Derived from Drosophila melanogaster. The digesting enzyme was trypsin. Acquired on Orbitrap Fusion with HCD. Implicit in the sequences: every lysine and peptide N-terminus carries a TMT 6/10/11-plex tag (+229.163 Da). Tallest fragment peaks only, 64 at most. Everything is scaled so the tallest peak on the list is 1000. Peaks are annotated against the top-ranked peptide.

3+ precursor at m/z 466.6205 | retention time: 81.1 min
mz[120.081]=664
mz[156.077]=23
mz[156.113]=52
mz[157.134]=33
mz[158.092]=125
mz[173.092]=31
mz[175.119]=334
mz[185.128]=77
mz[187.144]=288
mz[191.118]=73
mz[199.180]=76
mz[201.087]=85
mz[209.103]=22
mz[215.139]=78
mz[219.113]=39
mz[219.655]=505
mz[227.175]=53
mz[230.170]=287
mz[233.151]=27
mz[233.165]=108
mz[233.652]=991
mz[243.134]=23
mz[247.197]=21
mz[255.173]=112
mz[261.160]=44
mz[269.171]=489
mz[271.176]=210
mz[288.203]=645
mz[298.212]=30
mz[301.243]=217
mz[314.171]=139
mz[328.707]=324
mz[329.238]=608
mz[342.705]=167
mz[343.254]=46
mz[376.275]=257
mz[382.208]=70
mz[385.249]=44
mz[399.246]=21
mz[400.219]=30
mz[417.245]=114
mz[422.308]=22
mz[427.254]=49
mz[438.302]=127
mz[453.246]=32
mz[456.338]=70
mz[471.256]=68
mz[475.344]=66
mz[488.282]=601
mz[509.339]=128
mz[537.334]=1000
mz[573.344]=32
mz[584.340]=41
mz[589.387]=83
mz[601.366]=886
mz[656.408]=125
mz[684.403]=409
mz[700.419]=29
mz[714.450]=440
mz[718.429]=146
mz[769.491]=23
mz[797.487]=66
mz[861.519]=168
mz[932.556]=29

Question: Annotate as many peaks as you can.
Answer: 120.081: F immonium, 157.134: internal IA-CO, 158.092: y1-NH3+, 173.092: internal AE-CO, 175.119: y1+, 185.128: internal IA, 191.118: internal AF-CO, 199.180: internal II-CO, 201.087: internal AE, 209.103: internal HA, 215.139: internal EL-CO, 219.113: internal AF, 227.175: internal II, 230.170: cleaved tag, 233.165: internal FI-CO, 233.652: b2++, 243.134: internal EL, 261.160: internal FI, 269.171: b3++, 271.176: y2-NH3+, 288.203: y2+, 298.212: internal IIA, 301.243: a1+, 314.171: internal IAE, 329.238: b1+, 342.705: b4++, 399.246: b5++, 400.219: y3-NH3+, 417.245: y3+, 427.254: internal IIAE, 438.302: a2+, 471.256: y4-NH3+, 488.282: y4+, 509.339: a3+, 537.334: b3+, 584.340: y5-NH3+, 601.366: y5+, 656.408: a4+, 684.403: b4+, 714.450: y6+, 769.491: a5+, 797.487: b5+, 861.519: y7+, 932.556: y8+

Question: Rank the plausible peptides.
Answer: VHAFIIAELR
ID confidence: 0.99